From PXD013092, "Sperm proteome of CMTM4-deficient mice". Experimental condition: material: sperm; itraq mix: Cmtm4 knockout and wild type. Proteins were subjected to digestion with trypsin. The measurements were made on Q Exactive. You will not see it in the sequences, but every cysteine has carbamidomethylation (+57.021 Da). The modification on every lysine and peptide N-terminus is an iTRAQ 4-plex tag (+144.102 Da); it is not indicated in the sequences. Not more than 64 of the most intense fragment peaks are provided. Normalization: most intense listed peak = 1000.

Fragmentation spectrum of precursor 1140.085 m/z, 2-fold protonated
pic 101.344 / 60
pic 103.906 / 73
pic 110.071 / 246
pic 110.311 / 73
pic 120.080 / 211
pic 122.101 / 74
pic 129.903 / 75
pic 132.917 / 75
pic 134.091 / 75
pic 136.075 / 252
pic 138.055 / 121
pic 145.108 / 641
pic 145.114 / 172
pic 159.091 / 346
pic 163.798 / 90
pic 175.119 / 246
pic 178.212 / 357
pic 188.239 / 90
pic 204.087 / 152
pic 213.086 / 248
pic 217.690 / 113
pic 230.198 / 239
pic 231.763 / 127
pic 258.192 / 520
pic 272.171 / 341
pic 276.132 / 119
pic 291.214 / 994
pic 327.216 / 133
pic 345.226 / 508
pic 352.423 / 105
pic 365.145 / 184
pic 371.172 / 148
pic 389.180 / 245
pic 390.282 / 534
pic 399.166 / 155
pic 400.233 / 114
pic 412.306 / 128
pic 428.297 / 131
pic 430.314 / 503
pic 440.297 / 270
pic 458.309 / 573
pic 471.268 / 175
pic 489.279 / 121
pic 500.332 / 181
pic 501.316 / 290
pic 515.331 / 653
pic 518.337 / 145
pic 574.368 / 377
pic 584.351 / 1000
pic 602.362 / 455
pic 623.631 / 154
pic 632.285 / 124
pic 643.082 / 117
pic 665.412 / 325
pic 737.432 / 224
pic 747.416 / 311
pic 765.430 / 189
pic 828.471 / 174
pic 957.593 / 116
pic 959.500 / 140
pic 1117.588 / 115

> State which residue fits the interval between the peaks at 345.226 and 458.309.
The peaks are 113.083 apart, matching leucine or isoleucine (L/I) with residue mass 113.084.

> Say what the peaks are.
imm. F 120.080 | imm. Y 136.075 | intact tag 145.108 | imm. W 159.091 | int PD 213.086 | a1 230.198 | b1 258.192 | int FQ 276.132 | y1 291.214 | b2-H2O 327.216 | b2 345.226 | int SNY 365.145 | y2 390.282 | int PDW 399.166 | a3 430.314 | b3-H2O 440.297 | b3 458.309 | y3-H2O 500.332 | y3-NH3 501.316 | b4 515.331 | y3 518.337 | a5 574.368 | b5-H2O 584.351 | b5 602.362 | y4 665.412 | a6 737.432 | b6-H2O 747.416 | b6 765.430 | y5 828.471 | b8-H2O 959.500

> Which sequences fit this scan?
LSLGSYPDWSSNYFQVK, 99%

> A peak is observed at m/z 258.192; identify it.
m/z: 258.192 | Ion: b1 | Description: the first residue (L), charge 1+

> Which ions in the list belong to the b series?
b1, b2, b3, b4, b5 and b6.

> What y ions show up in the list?
y1, y2, y3, y4 and y5.

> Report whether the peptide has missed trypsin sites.
None.